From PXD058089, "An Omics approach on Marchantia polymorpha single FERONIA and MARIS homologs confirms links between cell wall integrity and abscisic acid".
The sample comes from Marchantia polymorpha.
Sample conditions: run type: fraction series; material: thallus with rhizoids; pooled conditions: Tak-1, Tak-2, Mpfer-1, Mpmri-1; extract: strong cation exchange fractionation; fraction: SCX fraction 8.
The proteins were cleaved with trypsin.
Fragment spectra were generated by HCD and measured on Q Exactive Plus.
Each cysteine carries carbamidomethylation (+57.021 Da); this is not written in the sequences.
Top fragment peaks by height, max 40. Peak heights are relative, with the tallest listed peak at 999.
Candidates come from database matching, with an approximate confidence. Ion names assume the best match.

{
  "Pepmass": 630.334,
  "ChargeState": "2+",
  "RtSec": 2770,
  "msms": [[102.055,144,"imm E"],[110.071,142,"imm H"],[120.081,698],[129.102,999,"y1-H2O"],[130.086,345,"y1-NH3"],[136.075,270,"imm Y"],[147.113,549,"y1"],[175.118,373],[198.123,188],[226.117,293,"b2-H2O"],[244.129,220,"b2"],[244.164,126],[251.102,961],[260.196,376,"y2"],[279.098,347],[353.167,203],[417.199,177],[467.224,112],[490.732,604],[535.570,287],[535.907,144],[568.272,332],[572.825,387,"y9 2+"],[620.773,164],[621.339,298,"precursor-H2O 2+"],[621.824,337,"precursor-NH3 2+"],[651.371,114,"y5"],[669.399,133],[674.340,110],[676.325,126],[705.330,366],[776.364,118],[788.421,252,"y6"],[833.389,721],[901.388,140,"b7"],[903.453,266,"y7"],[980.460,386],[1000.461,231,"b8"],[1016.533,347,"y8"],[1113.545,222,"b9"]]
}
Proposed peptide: N[+0.9840]KLDHYEVLK
Conf.: 99%
Monoisotopic mass: 1258.6558 Da
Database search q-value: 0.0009
Organism: Marchantia polymorpha
Precursor neutral mass: 1258.653 Da
Order taken from the database: Y6-E7